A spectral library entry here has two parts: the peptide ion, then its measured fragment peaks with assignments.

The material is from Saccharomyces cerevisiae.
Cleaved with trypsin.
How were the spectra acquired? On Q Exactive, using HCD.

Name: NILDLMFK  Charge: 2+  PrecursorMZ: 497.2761
200.139 / 100 (a2) | 86.097 / 47 (imm L/I) | 766.412 / 30 (y6) |
183.112 / 21 | 72.081 / 19 | 294.180 / 18 (y2) |
228.133 / 16 (b2) | 147.112 / 15 (y1) | 88.039 / 14 (imm D) |
653.329 / 13 (y5) | 89.060 / 13 | 342.201 / 13 (ILD internal) |
133.064 / 12 | 129.054 / 11 | 71.086 / 11 |
155.117 / 10 | 129.102 / 10 (y1-H2O) | 538.303 / 9 (y4) |
425.221 / 9 (y3) | 133.086 / 8 | 85.101 / 8 |
479.284 / 8 | 120.081 / 7 (imm F) | 141.102 / 5 |
445.247 / 5 | 130.086 / 4 (y1-NH3) | 147.065 / 4 |
111.044 / 4 | 360.155 / 3 (DLM internal) | 84.044 / 3 |
229.118 / 3 (LD internal) | 87.044 / 3 | 102.055 / 3 |
544.344 / 3 | 416.288 / 2 | 463.663 / 2
Confidence: 99%

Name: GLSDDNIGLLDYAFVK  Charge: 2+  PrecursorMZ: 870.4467
1025.560 / 100 (y9) | 143.117 / 34 (a2) | 855.452 / 23 (y7) |
627.345 / 21 (y5) | 393.248 / 21 (y3) | 742.374 / 19 (y6) |
585.213 / 17 (b6-NH3) | 171.112 / 17 (b2) | 968.540 / 14 (y8) |
567.204 / 13 | 698.296 / 13 (b7-NH3) | 557.215 / 10 |
1138.649 / 10 (y10) | 246.179 / 10 (y2) | 670.303 / 10 |
780.388 / 9 | 464.287 / 9 (y4) | 258.143 / 6 (b3) |
539.208 / 6 | 545.215 / 6 | 318.092 / 6 (SDD internal) |
432.134 / 6 (SDDN internal) | 147.112 / 6 (y1) | 497.201 / 5 (DYAF internal) |
136.075 / 5 (imm Y) | 584.225 / 5 (b6-H2O) | 1367.713 / 5 (y12) |
715.320 / 4 (b7) | 879.455 / 4 | 350.130 / 4 (DYA internal) |
355.162 / 4 (b4-H2O) | 170.059 / 4 | 500.195 / 4 |
383.153 / 4 | 966.424 / 4 | 141.101 / 4 |
130.085 / 4 (y1-NH3) | 387.111 / 4 | 488.195 / 4 (b5) |
345.103 / 4 (DDN internal) | 1252.689 / 3 (y11) | 120.080 / 3 (imm F) |
129.102 / 3 (y1-H2O) | 1569.736 / 3 | 470.189 / 3 (b5-H2O) |
602.250 / 3 | 321.128 / 3 | 549.187 / 3 |
868.391 / 3 (b9-NH3) | 755.318 / 3 (b8-NH3) | 852.394 / 3 |
520.232 / 3 | 230.076 / 3 (DN internal) | 605.331 / 3 |
299.171 / 3 | 452.174 / 3 | 203.066 / 3 (SD internal) |
183.111 / 3 | 228.134 / 3 (NI internal)
Confidence: 99%

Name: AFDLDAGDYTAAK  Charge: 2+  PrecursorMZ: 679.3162
120.081 / 100 (imm F) | 157.133 / 78 | 191.117 / 70 (a2) |
334.138 / 64 (b3) | 185.128 / 55 | 911.399 / 45 (y9) |
930.473 / 42 | 501.783 / 25 | 278.398 / 23 |
333.188 / 22 | 186.123 / 21 | 314.168 / 21 |
147.112 / 19 (y1) | 725.345 / 19 (y7) | 129.102 / 18 (y1-H2O) |
796.377 / 17 (y8) | 136.075 / 17 (imm Y) | 219.113 / 17 (b2) |
215.139 / 16 | 629.801 / 15 | 943.542 / 15 |
263.102 / 15 (FD internal) | 218.149 / 13 (y2) | 144.625 / 12
Confidence: 99%

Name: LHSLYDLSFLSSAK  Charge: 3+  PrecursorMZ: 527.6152
133.065 / 100 | 120.081 / 21 (imm F) | 712.374 / 13 |
451.067 / 13 | 136.075 / 12 (imm Y) | 278.440 / 12 |
739.390 / 7 (y7) | 187.071 / 7 | 752.368 / 7 |
337.124 / 6 | 147.080 / 6 | 147.112 / 5 (y1) |
251.149 / 5 (b2) | 297.133 / 5 | 129.102 / 5 (y1-H2O) |
305.807 / 5 | 159.075 / 4 | 200.103 / 4 |
505.295 / 4 (y5) | 305.181 / 4 (y3) | 729.354 / 4 (b6) |
201.122 / 4 (y2-NH3) | 207.111 / 4 | 392.212 / 4 (y4) |
129.055 / 4 | 110.071 / 4 (imm H)
Confidence: 99%

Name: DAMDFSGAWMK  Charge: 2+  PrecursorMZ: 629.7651
104.053 / 100 (imm M) | 941.413 / 67 (y8) | 187.071 / 60 (b2) |
159.076 / 59 (a2) | 116.070 / 53 | 826.392 / 47 (y7) |
679.318 / 45 (y6) | 120.080 / 31 (imm F) | 194.055 / 30 |
247.075 / 28 (MD internal) | 129.102 / 24 (y1-H2O) | 592.286 / 21 (y5) |
1072.445 / 21 (y9) | 147.112 / 20 (y1) | 242.149 / 18 |
464.230 / 18 (y3) | 278.153 / 17 (y2) | 91.054 / 16 |
159.090 / 14 (imm W) | 341.122 / 13 | 433.138 / 8 (b4) |
136.075 / 8 | 1016.530 / 8 | 173.128 / 7 |
284.195 / 7 | 475.225 / 7 | 318.112 / 6 (b3) |
324.096 / 6 | 402.173 / 6 (SGAW internal) | 273.089 / 6 |
474.219 / 6 | 185.164 / 5 | 786.376 / 5 |
130.086 / 5 (y1-NH3) | 225.122 / 5 | 235.106 / 5 (FS internal) |
436.622 / 5 | 410.187 / 5 | 175.118 / 5 |
201.068 / 5 | 241.020 / 5 | 141.066 / 5 |
88.040 / 4 (a1)
Confidence: 99%